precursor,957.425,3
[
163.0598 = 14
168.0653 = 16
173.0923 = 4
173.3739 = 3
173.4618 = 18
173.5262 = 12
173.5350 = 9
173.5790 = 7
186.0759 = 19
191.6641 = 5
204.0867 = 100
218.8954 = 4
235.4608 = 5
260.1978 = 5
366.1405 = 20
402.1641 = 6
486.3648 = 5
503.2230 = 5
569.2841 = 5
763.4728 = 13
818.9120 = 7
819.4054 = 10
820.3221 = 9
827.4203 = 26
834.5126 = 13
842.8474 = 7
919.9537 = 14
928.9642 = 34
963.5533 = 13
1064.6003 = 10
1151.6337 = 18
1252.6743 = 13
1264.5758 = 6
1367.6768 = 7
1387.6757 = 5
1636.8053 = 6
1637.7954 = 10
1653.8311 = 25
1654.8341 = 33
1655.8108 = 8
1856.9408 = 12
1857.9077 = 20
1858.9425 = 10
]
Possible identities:
1. TAN(HexNAc2Hex5)DTSTEAYNLLLK | 90%
Modifications: an N-glycan of composition HexNAc2Hex5 on N3 | Molecular formula: C117H192N20O62 | Calculated monoisotopic mass: 2869.2486 Da | Matched intensity: 63% | Cleavages seen: 9 of 14 | Neutral mass: 2869.253 Da | Order taken from the database: T1-A2, N3-D4, Y10-N11, L14-K15
Fragment matches: 168.0653 HexNAc-2H2O; 173.0923 b2; 186.0759 HexNAc-H2O; 204.0867 HexNAc; 260.1978 y2; 366.1405 HexHexNAc; 402.1641 b4; 486.3648 y4; 763.4728 y6; 827.4203 Y0²⁺; 834.5126 y7; 928.9642 Y1²⁺; 963.5533 y8; 1064.6003 y9; 1151.6337 y10; 1252.6743 y11; 1653.8311 Y0; 1654.8341 Y0 iso1

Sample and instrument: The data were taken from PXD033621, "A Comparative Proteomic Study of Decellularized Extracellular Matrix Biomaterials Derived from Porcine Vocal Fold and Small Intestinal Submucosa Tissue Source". This sample is of Sus scrofa origin. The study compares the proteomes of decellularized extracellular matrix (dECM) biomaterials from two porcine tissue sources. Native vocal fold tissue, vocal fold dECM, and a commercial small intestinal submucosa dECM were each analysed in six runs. Conditions of this sample: material: vocal fold; treatment: native (not decellularized). Proteins were proteolysed with trypsin. Tandem mass spectra were obtained on Orbitrap Fusion.